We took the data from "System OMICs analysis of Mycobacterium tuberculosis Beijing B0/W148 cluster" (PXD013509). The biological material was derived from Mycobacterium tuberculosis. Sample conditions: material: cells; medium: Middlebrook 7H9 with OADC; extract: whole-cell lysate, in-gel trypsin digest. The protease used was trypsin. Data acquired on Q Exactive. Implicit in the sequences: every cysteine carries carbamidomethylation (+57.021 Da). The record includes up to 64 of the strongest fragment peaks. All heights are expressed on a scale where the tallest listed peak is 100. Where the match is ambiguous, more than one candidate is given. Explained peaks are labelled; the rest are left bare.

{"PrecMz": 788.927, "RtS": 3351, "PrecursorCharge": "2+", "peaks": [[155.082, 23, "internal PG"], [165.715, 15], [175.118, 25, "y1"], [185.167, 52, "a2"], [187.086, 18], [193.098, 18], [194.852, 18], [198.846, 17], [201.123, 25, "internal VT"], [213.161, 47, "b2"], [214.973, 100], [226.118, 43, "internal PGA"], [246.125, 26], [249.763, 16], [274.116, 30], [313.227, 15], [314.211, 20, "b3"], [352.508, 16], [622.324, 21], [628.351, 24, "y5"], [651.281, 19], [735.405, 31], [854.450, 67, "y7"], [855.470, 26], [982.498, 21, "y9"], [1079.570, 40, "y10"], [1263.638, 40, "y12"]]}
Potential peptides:
- IVTPSPGAPEGPWLR (99%)
Modified residues: none
Theoretical neutral mass: 1575.8409 Da
Backbone bonds with an ion: 7 of 14
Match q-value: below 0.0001
Residues whose order the peaks leave open: I1-V2, P4-S5, G7-A8, P9-E10, G11-L14